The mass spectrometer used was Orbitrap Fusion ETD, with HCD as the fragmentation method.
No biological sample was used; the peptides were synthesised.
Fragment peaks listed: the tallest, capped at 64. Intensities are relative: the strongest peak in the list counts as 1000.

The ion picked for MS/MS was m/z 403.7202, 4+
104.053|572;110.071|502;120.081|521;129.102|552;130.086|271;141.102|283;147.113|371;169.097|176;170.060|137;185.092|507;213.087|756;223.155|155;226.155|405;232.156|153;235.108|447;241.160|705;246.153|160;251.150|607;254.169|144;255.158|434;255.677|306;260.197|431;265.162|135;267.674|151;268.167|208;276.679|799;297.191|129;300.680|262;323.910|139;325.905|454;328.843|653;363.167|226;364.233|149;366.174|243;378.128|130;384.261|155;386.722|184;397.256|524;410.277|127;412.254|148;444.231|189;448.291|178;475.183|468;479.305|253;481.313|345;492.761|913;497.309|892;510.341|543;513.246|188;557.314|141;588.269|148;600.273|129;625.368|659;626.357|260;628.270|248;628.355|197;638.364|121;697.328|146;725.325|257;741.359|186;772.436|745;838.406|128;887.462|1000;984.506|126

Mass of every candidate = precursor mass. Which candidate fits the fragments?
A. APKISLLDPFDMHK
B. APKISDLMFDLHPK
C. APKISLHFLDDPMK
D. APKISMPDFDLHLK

APKISMPDFDLHLK, candidate D. Ion matches (b and y): 5 for A, 7 for B, 5 for C and 17 for D.

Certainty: high
Labelled peaks: 887.46 -> y_7, 492.76 -> y_8(2+), 497.31 -> b_5, 213.09 -> int(PD), 772.44 -> y_6, 625.37 -> y_5, 328.84 -> y_8(3+), 251.15 -> int(LH), 104.05 -> immonium M, 129.10 -> y_1-H2O, 510.34 -> y_4, 397.26 -> y_3, 120.08 -> immonium F, 185.09 -> int(PD-CO), 110.07 -> immonium H, 475.18 -> int(PDFD), 260.20 -> y_2, 226.16 -> int(PK), 147.11 -> y_1, 255.68 -> y_4(2+), 141.10 -> a_2, 130.09 -> y_1-NH3, 725.33 -> int(PDFDLH), 366.17 -> int(DLH), 628.36 -> b_6, 444.23 -> y_7(2+), 513.25 -> int(FDLH), 386.72 -> y_6(2+), 169.10 -> b_2, 223.16 -> int(LH-CO), 364.23 -> int(LHL), 588.27 -> int(PDFDL), 557.31 -> int(PKISM), 378.13 -> int(DFD), 297.19 -> b_3, 410.28 -> b_4